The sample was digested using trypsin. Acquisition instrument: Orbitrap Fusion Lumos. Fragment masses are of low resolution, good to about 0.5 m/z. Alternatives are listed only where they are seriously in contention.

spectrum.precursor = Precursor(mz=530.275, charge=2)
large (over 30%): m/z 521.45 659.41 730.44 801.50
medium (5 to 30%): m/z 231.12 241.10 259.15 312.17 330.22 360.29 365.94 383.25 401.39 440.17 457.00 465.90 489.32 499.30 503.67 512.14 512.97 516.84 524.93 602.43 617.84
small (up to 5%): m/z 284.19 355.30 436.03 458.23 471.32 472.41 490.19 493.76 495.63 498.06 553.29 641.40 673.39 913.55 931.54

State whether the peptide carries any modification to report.
No modifications to list.

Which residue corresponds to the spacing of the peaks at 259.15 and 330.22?
A residue mass of 71.04, that of alanine (A), matches the observed gap of 71.07.

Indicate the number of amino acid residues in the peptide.
Length: 10 residues.

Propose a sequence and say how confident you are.
EEAAGIEGRK
How sure: 0.99

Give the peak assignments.
y3 +GRK: 360.29
y4 +E: 489.32
y5 +I: 602.43
y6 +G: 659.41
y7 +A: 730.44
y7++: 365.94
y8 +A: 801.50
y9++ +E: 465.90
b2 +EE: 259.15
b3 +A: 330.22
b5 +AG: 458.23
y4-H2O: 471.32
y6-H2O: 641.40
b2-H2O: 241.10
b3-H2O: 312.17
b4-H2O: 383.25
b5-H2O: 440.17
b6-H2O: 553.29
a2: 231.12
y8++ or b4: 401.39
parent-H2O++: 521.45
y4 M+1: 490.19

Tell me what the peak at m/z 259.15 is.
The peak at m/z 259.15 belongs to b2, i.e. the first 2 residues (EE), charge 1+.

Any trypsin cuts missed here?
Yes, 1: after R9.

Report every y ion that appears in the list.
y3, y4, y5, y6, y7, y8 and y9.

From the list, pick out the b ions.
b2, b3 and b5.